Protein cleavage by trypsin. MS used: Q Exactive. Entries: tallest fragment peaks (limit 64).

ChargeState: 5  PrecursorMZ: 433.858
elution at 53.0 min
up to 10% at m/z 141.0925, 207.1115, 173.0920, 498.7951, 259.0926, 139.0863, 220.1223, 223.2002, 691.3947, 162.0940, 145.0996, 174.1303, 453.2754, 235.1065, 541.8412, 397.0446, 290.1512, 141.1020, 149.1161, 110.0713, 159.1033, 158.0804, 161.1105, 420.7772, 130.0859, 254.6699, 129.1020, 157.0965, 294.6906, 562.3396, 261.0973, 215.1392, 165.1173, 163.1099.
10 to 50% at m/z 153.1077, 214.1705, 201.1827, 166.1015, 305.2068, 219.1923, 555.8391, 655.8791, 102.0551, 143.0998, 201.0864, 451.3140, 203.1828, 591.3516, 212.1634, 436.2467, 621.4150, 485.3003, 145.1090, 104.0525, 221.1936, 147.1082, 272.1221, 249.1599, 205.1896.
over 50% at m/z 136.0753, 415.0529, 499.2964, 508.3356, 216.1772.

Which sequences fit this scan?
[iTRAQ8plex]-MK[iTRAQ8plex]EIAEAYLGK[iTRAQ8plex]
Reliability: 99%
Runners-up: -

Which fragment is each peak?
Imm-Y (136.08), b3++ (499.30), y2+ (508.34), tag ion (305.21), b4++ (555.84), b6++ (655.88), Imm-E (102.06), y1+ (451.31), b5++ (591.35), b1+ (436.25), y3+ (621.42), Imm-M (104.05), internal-AEA (272.12), b7++ (691.39), y2++ (254.67)

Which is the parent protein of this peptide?
Heat shock cognate 71 kDa protein (F4YAX4), residues 127 to 137; number of other genes with the same peptide: 3.